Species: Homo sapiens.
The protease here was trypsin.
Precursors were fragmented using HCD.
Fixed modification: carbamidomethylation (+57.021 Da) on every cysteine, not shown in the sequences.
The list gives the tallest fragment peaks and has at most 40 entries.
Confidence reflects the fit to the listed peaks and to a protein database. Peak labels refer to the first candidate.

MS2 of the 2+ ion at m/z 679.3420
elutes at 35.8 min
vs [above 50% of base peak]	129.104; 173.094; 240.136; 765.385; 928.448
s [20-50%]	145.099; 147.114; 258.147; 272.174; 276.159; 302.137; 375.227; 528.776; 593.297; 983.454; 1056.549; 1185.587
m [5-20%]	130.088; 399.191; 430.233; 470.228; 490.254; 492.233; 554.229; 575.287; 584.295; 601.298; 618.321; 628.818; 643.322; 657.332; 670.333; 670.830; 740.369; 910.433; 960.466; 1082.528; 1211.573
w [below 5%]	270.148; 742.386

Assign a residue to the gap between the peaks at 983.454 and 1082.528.
A residue mass of 99.068, that of valine (V), matches the observed gap of 99.074.

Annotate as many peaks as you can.
y1 at 147.114; y2 at 276.159; y3 at 375.227; y4 at 490.254; y6 at 765.385; y7 at 928.448; y8 at 1056.549; y8(2+) at 528.776; y9 at 1185.587; y10(2+) at 628.818; b2 at 173.094; b3 at 302.137; b4 at 430.233; b5 at 593.297; b6 at 740.369; b8 at 983.454; b8(2+) at 492.233; b9 at 1082.528; b10 at 1211.573; y1-H2O at 129.104; y1-NH3 at 130.088; y2-H2O at 258.147; y7-H2O at 910.433; y9-H2O(2+) at 584.295; b5-H2O at 575.287; a2 at 145.099; p-H2O(2+) at 670.333; p-NH3(2+) at 670.830; internal-YFQD at 554.229

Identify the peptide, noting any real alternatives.
TAEKYFQDVEK
Probability correct: 99%

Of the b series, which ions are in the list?
b2, b3, b4, b5, b6, b8, b9 and b10.

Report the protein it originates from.
Trafficking protein particle complex subunit 12 (TRAPPC12, Q8WVT3), residues 598 to 608.